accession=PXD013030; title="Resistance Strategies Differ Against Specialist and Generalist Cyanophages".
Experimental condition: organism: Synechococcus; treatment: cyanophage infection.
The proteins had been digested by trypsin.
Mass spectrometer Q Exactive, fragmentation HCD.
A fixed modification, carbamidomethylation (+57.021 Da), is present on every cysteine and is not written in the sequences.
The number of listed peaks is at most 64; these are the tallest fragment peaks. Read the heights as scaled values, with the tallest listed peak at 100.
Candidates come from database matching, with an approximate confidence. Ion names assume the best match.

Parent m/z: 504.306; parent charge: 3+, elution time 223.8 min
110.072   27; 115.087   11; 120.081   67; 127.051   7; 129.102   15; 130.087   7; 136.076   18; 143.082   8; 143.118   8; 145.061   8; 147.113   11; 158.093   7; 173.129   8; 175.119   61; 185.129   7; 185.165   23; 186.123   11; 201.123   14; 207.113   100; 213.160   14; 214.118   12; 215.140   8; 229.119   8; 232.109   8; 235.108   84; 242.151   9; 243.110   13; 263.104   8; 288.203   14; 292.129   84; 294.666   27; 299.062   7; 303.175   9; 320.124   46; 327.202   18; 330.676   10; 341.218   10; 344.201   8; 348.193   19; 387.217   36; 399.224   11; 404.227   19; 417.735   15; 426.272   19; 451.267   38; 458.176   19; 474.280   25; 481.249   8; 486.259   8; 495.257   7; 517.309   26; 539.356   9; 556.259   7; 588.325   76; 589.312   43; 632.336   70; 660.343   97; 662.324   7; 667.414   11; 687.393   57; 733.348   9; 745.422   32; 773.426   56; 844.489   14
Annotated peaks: y5+ = 632.34, y1+ = 175.12, y6+ = 745.42, y4+ = 517.31, a2+ = 185.17, y3+ = 404.23, b4+ = 426.27, b3+ = 327.20, b2+ = 213.16, y7+ = 844.49, b6+ = 667.41, internal VLQ = 341.22, b5+ = 539.36, y2+ = 303.18, y1-NH3+ = 158.09
Peptide matches:
- LVNVLQVLDLTQR, 99%
PTMs: none; Theoretical neutral mass: 1509.8879 Da; Bonds covered: 11 of 12; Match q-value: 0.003; Measured neutral mass: 1509.896 Da; Order taken from the database: L1-V2